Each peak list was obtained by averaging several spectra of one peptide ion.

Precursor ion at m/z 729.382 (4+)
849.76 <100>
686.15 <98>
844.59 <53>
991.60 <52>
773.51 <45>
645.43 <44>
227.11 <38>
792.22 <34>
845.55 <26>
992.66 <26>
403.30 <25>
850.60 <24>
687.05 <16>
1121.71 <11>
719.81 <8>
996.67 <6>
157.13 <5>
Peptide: KAYDRNPNLANLLVDPEFAQEIIDR
Match probability: 0.90
Modified residues: none
Calculated mass: 2913.4985 Da
Intensity explained: 79%
Backbone bonds with an ion: 8 of 24
Peak labels: 849.76 = b15^2; 686.15 = b12^2; 844.59 = y7; 991.60 = y8; 773.51 = y6; 645.43 = y5; 792.22 = b14^2; 992.66 = y8 M+1; 403.30 = y3; 157.13 = y1-18

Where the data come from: Sample source (organism): Zea mays. Precursors were fragmented using HCD. MS2 resolution: low (0.5 m/z tolerance).